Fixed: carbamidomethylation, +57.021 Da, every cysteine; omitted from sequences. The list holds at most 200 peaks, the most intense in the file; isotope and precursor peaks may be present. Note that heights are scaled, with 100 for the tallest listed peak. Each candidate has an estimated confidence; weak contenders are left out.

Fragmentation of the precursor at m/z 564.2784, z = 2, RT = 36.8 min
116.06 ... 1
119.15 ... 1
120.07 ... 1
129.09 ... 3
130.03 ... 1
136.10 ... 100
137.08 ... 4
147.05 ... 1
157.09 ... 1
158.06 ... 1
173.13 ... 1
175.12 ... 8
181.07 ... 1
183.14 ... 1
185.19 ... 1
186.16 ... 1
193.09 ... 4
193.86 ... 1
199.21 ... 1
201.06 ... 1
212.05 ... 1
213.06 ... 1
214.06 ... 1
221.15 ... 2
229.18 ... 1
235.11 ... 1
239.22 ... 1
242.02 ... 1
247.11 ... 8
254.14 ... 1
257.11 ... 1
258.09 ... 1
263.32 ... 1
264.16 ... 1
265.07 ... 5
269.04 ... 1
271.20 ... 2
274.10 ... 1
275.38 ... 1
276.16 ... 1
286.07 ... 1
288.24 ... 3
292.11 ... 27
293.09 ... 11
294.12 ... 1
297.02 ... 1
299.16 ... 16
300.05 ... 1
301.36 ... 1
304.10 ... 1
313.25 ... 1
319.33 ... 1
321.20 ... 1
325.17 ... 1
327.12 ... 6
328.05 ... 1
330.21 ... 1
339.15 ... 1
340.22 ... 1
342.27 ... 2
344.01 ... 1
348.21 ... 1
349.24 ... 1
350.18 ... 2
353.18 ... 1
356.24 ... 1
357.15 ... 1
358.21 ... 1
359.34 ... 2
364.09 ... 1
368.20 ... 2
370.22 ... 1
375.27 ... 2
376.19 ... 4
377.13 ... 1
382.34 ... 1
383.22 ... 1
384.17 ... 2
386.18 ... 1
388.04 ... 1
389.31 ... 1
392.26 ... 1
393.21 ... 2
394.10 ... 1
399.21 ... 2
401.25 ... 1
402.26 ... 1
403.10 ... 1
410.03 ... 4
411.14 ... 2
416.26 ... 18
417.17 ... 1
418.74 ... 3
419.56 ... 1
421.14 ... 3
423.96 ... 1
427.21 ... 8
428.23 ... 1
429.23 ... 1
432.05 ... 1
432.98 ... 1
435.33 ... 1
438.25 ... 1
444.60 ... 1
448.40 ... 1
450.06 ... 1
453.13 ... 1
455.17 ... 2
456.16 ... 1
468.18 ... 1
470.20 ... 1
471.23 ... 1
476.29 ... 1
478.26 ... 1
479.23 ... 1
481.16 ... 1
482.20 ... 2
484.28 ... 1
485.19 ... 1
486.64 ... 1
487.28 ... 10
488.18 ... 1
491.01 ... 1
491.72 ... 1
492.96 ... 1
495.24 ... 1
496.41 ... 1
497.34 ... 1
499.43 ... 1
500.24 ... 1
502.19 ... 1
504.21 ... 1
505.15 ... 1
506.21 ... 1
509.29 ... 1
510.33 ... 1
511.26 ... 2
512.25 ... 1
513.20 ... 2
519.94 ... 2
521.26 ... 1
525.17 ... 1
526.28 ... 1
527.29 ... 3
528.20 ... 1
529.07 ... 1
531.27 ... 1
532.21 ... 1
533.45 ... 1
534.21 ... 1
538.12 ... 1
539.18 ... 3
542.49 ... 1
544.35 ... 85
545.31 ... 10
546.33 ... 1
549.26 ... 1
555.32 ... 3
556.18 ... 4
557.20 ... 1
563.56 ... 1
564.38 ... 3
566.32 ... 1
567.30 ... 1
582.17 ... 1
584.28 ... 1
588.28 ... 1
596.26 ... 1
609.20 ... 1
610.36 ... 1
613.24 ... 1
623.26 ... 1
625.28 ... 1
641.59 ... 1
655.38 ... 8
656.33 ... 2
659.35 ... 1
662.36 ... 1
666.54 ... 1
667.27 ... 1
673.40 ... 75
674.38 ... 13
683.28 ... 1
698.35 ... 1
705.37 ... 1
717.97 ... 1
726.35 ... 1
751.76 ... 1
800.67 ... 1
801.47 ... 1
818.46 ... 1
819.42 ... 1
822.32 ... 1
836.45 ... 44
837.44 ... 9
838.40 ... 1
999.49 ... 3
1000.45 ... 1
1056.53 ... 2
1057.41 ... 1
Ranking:
- AGYYEGAGALR [99%]
Modifications: none
Formula: C50H74N14O16
Theoretical neutral mass: 1126.5407 Da
Mass error: +1.4 ppm
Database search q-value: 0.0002
From protein: Glucose-6-phosphate 1-dehydrogenase (zwf, A0ABU5LP35)
Position in protein: 221-231
Precursor neutral mass: 1126.542 Da
Order taken from the database: A1-G2
Peak labels: 129.09 is b2, 136.10 is imm. Y, 175.12 is y1, 288.24 is y2, 292.11 is b3, 359.34 is y3, 416.26 is y4, 417.17 is y4 iso1, 418.74 is y8^2, 427.21 is a4, 487.28 is y5, 488.18 is y5 iso1, 527.29 is y6-NH3, 528.20 is y6-NH3 iso1, 544.35 is y6, 545.31 is y6 iso1, 555.32 is parent-H2O^2, 655.38 is y7-H2O, 656.33 is y7-H2O iso1, 673.40 is y7, 674.38 is y7 iso1, 836.45 is y8, 837.44 is y8 iso1, 999.49 is y9, 1000.45 is y9 iso1

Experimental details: The study's record names Rhizobium sp. Leaf68 and Sphingomonas sp. Leaf257. Protease: trypsin. Acquisition details: instrument Orbitrap Fusion, fragmentation HCD. MS2 resolution: low (0.5 m/z tolerance).